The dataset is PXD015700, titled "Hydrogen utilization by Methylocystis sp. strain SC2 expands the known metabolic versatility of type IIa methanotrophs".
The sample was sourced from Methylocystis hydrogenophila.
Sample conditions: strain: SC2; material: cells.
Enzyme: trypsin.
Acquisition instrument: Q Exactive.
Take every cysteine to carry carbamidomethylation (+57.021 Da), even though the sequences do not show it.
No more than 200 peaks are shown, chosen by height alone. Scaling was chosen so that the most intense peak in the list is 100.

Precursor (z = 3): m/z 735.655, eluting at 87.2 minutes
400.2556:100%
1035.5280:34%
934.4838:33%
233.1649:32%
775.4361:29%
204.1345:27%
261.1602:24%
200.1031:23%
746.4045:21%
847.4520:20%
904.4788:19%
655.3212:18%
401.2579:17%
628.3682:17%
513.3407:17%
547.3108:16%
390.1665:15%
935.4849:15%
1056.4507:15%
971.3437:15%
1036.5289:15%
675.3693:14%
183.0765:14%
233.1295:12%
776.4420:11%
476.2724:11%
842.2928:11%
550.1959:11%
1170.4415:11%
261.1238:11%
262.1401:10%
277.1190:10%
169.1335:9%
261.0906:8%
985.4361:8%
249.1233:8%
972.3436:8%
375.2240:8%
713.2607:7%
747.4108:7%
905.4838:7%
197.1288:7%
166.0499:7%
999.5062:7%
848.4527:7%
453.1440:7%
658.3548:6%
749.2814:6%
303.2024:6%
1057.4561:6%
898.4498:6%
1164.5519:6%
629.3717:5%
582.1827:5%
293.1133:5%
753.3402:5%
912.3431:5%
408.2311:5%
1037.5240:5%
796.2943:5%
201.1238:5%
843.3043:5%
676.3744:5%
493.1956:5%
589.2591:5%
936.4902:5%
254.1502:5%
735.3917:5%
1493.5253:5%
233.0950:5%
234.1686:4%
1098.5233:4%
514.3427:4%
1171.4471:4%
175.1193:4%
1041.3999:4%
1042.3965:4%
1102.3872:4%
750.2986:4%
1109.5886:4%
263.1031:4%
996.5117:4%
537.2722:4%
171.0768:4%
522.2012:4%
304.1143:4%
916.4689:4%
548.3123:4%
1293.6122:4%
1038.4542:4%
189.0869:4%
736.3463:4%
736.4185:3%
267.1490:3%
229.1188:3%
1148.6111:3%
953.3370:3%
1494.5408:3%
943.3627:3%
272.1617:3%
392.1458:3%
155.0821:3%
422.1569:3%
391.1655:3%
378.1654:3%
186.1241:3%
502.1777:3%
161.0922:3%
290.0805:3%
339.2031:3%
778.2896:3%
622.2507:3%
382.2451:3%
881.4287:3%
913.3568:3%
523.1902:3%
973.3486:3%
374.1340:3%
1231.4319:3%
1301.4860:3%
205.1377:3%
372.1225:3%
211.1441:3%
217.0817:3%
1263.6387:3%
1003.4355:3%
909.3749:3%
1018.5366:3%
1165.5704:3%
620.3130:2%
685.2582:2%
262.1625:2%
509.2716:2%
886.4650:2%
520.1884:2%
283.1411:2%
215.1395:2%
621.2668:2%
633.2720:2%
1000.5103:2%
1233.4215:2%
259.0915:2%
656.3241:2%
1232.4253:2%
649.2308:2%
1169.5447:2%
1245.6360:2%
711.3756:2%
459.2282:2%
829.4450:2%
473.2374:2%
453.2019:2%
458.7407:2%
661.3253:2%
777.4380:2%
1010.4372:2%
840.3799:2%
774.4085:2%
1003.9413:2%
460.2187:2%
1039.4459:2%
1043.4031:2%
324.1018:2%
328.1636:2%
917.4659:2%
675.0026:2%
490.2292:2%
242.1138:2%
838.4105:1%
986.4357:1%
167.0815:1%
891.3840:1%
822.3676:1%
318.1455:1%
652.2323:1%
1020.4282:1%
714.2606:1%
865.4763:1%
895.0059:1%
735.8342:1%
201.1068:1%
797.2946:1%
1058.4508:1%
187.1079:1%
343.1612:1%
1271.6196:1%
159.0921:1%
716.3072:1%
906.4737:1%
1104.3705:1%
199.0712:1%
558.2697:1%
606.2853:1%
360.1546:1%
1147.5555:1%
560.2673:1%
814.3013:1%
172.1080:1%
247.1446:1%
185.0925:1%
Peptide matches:
  AQPYECYEEMEFDIPVGK (confidence 99%)
PTMs: only the fixed ones
Chemical formula: C98H141N21O33S2
Calculated mass: 2203.9442 Da
Intensity explained: 40%
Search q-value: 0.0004
Peak identities: {"172.1080": "a2", "183.0765": "b2-NH3", "186.1241": "y2-H2O", "187.1079": "y2-NH3", "200.1031": "b2", "201.1068": "b2+i", "204.1345": "y2", "205.1377": "y2+i", "254.1502": "int. PVG", "303.2024": "y3", "374.1340": "int. EFD-H2O", "382.2451": "y4-H2O", "390.1665": "int. PYE", "392.1458": "int. EFD", "400.2556": "y4", "401.2579": "y4+i", "422.1569": "int. YEE", "453.1440": "int. YEC", "460.2187": "b4", "473.2374": "int. FDIP", "513.3407": "y5", "514.3427": "y5+i", "523.1902": "int. MEFD", "550.1959": "int. PYEC", "589.2591": "b5", "628.3682": "y6", "629.3717": "y6+i", "713.2607": "int. PYECY", "714.2606": "int. PYECY+i", "775.4361": "y7", "776.4420": "y7+i", "886.4650": "y8-H2O", "904.4788": "y8", "905.4838": "y8+i", "1003.4355": "y16²⁺", "1003.9413": "y16²⁺+i", "1035.5280": "y9", "1036.5289": "y9+i", "1037.5240": "y9+2i", "1041.3999": "b8", "1042.3965": "b8+i", "1043.4031": "b8+2i", "1164.5519": "y10", "1170.4415": "b9", "1171.4471": "b9+i", "1293.6122": "y11", "1301.4860": "b10"}
Probable second peptide in the scan: IFFETDSTDLTSTAQATLDK (3+), giving b2 261.1602, y2 262.1401, y3 375.2240, b3 408.2311, y4 476.2724, b4 537.2722, y5 547.3108, y6 675.3693, y7 746.4045, b7 840.3799, y8 847.4520, y9 934.4838, b9 1056.4507, y11 1148.6111, b10 1169.5447, y12 1263.6387